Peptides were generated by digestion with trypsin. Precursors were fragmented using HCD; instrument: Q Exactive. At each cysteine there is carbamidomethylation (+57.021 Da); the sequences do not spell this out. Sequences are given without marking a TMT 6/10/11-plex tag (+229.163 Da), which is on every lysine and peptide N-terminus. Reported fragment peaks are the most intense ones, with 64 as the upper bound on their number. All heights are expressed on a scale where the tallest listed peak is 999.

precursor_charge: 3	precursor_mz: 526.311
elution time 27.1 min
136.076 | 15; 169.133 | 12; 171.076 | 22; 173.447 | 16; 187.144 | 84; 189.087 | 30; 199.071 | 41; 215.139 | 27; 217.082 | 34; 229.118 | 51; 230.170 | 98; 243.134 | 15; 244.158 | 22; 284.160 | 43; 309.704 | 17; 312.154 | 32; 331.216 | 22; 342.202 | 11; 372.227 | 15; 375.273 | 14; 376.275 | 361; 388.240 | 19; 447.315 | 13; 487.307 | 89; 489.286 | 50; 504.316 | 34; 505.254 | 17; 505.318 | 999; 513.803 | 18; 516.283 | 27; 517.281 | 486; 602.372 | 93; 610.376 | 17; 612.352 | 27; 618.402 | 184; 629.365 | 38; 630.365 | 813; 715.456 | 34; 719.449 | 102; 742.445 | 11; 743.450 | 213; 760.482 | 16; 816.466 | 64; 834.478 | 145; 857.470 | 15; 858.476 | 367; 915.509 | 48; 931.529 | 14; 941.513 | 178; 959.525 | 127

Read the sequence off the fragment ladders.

Taking the precursor at m/z 526.311 with its charge of 3+, we get a neutral mass of 1575.911 Da.

With water plus a proton (19.018) as the starting point, the y ladder from the C-terminus reads:
y1 376.275: +357.257 = K(+229.16)
y2 505.318: +129.043 = E
y3 618.402: +113.084 = L/I
y4 719.449: +101.047 = T
y5 834.478: +115.029 = D
Subtract the last y ion from the whole peptide (MH+): 742.44 = an unread stretch

Starting from a proton (1.007), the b series reads from the N-terminus:
b1 331.216: +330.209 = T with the terminal +229.16
b2 388.240: +57.024 = G
b3 517.281: +129.041 = E
b4 630.365: +113.084 = L/I
b5 743.450: +113.085 = L/I
b6 858.476: +115.026 = D
b7 959.525: +101.049 = T
Spacing between the final b ion and MH+ minus water: 599.38 = an unread stretch

The assignment is TGELIDTIEK, and calculation gives its mass as 1575.913 Da. These steps cannot tell L from I.

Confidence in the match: very high
Identified fragments: 187.144 TI-CO internal, 189.087 DT-CO internal, 199.071 DT-H2O internal, 215.139 TI internal, 217.082 DT internal, 229.118 ID internal, 230.170 whole tag, 243.134 EL internal, 244.158 y2-H2O 2+, 309.704 y3 2+, 331.216 b1, 342.202 LID internal, 376.275 y1, 388.240 b2, 487.307 y2-H2O, 489.286 a3, 505.318 y2, 517.281 b3, 602.372 a4, 612.352 b4-H2O, 618.402 y3, 630.365 b4, 715.456 a5, 719.449 y4, 743.450 b5, 816.466 y5-H2O, 834.478 y5, 858.476 b6, 931.529 a7, 941.513 b7-H2O, 959.525 b7